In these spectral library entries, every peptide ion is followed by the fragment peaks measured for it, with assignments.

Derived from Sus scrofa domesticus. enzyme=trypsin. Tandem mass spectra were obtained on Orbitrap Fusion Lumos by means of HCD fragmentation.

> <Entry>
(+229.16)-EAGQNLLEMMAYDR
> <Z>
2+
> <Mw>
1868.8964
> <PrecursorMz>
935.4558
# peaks
mz=110.071; i=127
mz=120.081; i=79
mz=136.076; i=157; ion=immonium Y
mz=138.055; i=75
mz=158.092; i=86; ion=y1-17
mz=175.119; i=461; ion=y1
mz=176.159; i=86
mz=188.159; i=123
mz=230.170; i=999; ion=tag ion
mz=243.134; i=61
mz=248.180; i=105
mz=273.119; i=73; ion=y2-17
mz=290.146; i=66; ion=y2
mz=331.218; i=200; ion=a1
mz=344.213; i=171
mz=359.213; i=211; ion=b1
mz=376.276; i=168
mz=402.255; i=88; ion=a2
mz=403.251; i=66
mz=421.732; i=71
mz=430.250; i=111; ion=b2
mz=431.245; i=267
mz=436.183; i=59; ion=y3-17
mz=487.271; i=74; ion=b3
mz=566.314; i=192
mz=576.299; i=59
mz=594.308; i=539
mz=615.330; i=132; ion=b4
mz=679.397; i=139
mz=707.392; i=402
mz=729.372; i=367; ion=b5
mz=786.326; i=135; ion=y6
mz=808.439; i=185
mz=814.462; i=76; ion=a6
mz=836.434; i=404
mz=842.456; i=238; ion=b6
mz=955.539; i=71; ion=b7
mz=1028.451; i=75; ion=y8
mz=1084.581; i=115; ion=b8
mz=1712.769; i=58
How sure: 99%